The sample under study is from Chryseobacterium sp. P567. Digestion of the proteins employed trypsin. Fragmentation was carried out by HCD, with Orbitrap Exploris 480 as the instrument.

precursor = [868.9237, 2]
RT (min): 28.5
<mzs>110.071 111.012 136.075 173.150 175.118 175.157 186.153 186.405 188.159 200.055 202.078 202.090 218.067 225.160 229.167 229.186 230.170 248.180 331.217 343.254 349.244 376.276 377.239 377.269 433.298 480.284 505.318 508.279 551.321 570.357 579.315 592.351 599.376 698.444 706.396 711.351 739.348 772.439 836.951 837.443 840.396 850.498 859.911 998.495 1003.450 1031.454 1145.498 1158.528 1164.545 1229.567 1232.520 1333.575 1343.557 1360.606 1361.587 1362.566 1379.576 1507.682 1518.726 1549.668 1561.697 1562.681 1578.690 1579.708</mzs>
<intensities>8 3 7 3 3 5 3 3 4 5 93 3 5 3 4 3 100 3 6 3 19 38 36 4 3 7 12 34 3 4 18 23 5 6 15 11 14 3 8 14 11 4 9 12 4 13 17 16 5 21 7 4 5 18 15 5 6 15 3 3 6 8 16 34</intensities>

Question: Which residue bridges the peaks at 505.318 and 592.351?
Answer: The residue mass of serine (S) is 87.032, which matches the gap of 87.033.

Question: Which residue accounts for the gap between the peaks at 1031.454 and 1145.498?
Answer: With a residue mass of 114.043, asparagine (N) matches the gap of 114.044.

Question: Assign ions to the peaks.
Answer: 376.28: y1 | 505.32: y2 | 592.35: y3 | 706.40: y4 | 998.50: y6 | 1158.53: y7 | 1229.57: y8 | 1360.61: y9 | 377.24: b1 | 508.28: b2 | 579.32: b3 | 739.35: b4 | 1031.45: b6 | 1145.50: b7 | 1232.52: b8 | 1343.56: b9-H2O | 349.24: a1 | 480.28: a2 | 551.32: a3 | 711.35: a4 | 859.91: p-H2O++ | 136.08: Y immonium | 230.17: cleaved tag

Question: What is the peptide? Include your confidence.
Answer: [TMT6plex]-FMAC[Carbamidomethyl]EYNSEK[TMT6plex] (0.99)

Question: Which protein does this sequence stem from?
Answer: mannose-1-phosphate guanylyltransferase (AOB46_14525, A0A0N0ZV64, Chryseobacterium indologenes), residues 213 to 222 (other genes whose proteins hold it: 2).

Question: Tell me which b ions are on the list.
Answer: b1, b2, b3, b4, b6, b7 and b8.

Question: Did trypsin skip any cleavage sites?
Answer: No.

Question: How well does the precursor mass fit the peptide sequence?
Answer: The computed m/z is 868.9230; the error is therefore +0.8 ppm.